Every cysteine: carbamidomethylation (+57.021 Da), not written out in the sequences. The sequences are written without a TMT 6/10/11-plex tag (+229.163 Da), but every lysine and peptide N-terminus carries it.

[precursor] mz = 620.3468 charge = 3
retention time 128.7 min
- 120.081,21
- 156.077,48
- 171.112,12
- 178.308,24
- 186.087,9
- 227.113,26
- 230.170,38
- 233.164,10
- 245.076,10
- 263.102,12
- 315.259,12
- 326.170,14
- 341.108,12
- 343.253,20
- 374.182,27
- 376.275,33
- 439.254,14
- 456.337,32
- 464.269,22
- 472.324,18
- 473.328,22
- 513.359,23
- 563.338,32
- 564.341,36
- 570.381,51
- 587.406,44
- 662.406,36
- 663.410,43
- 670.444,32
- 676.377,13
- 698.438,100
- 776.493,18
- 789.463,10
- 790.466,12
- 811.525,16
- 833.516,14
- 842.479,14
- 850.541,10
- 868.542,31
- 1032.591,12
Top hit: LLGGQLGLEDFIFAH
ID confidence: 0.95
Error: -0.3 ppm; Measured neutral mass: 1858.019 Da; Residues whose order the peaks leave open: L8-I12
Assignments: imm. F = 120.081; y1 = 156.077; internal LG = 171.112; internal GQ = 186.087; y2 = 227.113; whole tag = 230.170; internal ED = 245.076; internal DF = 263.102; a1 = 315.259; b1 = 343.253; y3 = 374.182; b2 = 456.337; b3 = 513.359; b4 = 570.381; a5 = 670.444; b5 = 698.438; b6 = 811.525; b7-H2O = 850.541; b7 = 868.542

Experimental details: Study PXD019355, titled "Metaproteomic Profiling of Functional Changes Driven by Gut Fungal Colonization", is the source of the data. The specimen is from Mus musculus. Sample details: material: jejunal tissue. The protease here was trypsin. The instrument was Orbitrap Fusion Lumos, and the fragmentation method was HCD.